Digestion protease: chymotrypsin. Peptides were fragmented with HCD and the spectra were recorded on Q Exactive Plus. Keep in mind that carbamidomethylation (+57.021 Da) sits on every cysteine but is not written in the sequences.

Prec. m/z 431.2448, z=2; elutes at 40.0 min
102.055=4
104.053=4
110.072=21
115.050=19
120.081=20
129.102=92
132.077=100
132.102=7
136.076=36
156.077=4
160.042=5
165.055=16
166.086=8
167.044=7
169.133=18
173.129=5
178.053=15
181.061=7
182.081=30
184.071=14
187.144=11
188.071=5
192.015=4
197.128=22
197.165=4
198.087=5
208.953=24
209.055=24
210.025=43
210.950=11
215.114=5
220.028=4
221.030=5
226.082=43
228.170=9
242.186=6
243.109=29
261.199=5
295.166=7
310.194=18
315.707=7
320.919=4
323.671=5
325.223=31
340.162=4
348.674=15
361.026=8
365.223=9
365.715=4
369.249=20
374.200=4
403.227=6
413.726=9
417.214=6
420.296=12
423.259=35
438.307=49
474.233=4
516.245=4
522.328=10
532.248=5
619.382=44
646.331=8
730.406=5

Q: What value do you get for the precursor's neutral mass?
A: 860.475 Da, calculated as (m/z − 1.00728) × 2.

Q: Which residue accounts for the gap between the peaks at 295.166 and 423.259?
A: The observed gap, 128.093, agrees with the residue mass of lysine (K), 128.095.

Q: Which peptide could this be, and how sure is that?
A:
* NQPVKLY (near certain)

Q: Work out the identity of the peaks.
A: y1 182.08, y2 295.17, y3 423.26, y4 522.33, y5 619.38, y5^2+ 310.19, b2 243.11, b3 340.16, y6-NH3 730.41, b2-NH3 226.08, a2 215.11, internal PVK 325.22, internal PVKL 438.31, imm. Y 136.08

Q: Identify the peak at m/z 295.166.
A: The signal at m/z 295.166 is annotated y2: the last 2 residues (LY), charge 1+.

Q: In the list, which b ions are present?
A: b2 and b3.

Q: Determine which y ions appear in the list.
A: y1, y2, y3, y4 and y5.

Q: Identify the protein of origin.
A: Thioredoxin-like protein 1 (TXNL1, O43396), residues 172 to 178.